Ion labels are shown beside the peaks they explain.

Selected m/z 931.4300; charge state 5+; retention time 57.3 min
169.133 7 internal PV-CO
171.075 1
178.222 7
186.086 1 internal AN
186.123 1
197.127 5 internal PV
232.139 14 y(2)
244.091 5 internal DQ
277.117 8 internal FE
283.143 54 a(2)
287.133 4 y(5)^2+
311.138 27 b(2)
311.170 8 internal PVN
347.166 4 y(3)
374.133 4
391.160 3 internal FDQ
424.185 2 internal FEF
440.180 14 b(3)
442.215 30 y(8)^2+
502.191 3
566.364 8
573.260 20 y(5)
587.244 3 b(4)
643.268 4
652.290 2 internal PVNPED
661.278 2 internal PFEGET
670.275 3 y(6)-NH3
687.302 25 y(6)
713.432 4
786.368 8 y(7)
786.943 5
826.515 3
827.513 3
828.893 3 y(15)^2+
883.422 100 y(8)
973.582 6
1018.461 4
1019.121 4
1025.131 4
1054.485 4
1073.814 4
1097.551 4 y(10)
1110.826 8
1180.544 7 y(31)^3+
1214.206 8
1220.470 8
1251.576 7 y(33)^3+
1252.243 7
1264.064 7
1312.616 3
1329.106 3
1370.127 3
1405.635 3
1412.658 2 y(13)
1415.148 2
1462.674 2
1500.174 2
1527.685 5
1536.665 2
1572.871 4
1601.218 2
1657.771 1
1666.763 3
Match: YFEFDQANVTEDVTHSFYEGNRPLHPFEGETIPVNPEDGR
P(correct): 90%
Modifications: none
Elemental formula: C208H294N54O69
Calculated mass: 4652.1157 Da
Matched intensity: 73%
Cleavages seen: 14 of 39
From protein: Hydrogenase-2, large subunit (hybC, A0QUM7)
Location: 293-332
Organism: Mycolicibacterium smegmatis
Measured neutral mass: 4652.114 Da
Residues whose order the peaks leave open: Y1-F2, D5-A7, N8-V9, T10-H25, P26-F27, E28-E30, T31-I32, P36-E37, G39-R40

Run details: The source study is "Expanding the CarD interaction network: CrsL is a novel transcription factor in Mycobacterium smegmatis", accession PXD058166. The biological material was derived from Mycolicibacterium smegmatis. The digestion used trypsin. Instrument: Orbitrap Fusion Lumos (fragmentation by HCD).